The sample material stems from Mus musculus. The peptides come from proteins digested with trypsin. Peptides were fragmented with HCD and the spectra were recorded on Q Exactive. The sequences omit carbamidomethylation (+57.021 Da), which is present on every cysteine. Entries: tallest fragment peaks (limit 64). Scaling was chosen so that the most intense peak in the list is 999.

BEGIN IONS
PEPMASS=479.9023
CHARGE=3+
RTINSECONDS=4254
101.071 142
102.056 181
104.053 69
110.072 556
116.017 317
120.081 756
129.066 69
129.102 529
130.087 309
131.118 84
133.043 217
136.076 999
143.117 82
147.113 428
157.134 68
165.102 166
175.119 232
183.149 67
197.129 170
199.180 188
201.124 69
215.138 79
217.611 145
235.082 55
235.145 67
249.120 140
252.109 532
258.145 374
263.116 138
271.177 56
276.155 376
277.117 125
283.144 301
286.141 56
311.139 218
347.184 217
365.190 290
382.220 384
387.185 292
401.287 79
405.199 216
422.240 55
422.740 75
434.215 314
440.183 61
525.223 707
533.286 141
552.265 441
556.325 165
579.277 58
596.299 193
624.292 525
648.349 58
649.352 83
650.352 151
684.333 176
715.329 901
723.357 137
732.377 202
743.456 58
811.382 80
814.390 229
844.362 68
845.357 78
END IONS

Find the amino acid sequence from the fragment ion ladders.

The precursor m/z of 479.9023 at charge 3+ translates to a neutral mass of 1436.685 Da.

In the y series, reading runs from the C-terminus and begins at water plus a proton (19.018):
y1 147.113: +128.095 = K
y2 276.155: +129.042 = E
y3 405.199: +129.044 = E
y4 552.265: +147.066 = F
y5 715.329: +163.064 = Y
y6 814.390: +99.061 = V
Remaining mass between the last y ion and MH+: 623.30 = a stretch that the mass alone does not identify

From the N-terminus, the b series, with one proton (1.007) as its origin:
b2 252.109: +251.102 = a gap, perhaps H + N
b3 365.190: +113.081 = L/I
b4 525.223: +160.033 = C(+57.02)
b5 624.292: +99.069 = V
b6 723.357: +99.065 = V

These steps get as far as [gap 251.102]LCVVYFEEK, leaving the gaps open. I and L are not distinguished.

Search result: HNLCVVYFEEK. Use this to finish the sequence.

251.102: HN, 251.102 by calculation
The whole peptide comes to 1436.676 Da, against 1436.685 measured.

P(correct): 99%
Peak labels:
102.056	imm E
110.072	imm H
120.081	imm F
129.102	y1-H2O
130.087	y1-NH3
133.043	imm C(cam)
136.076	imm Y
147.113	y1
235.082	b2-NH3
252.109	b2
258.145	y2-H2O
263.116	b4(2+)
276.155	y2
277.117	int. FE
283.144	int. YF-CO
311.139	int. YF
347.184	b3-H2O
365.190	b3
387.185	y3-H2O
405.199	y3
434.215	y10(3+)
440.183	int. YFE
525.223	b4
552.265	y4
596.299	a5
624.292	b5
715.329	y5
723.357	b6
814.390	y6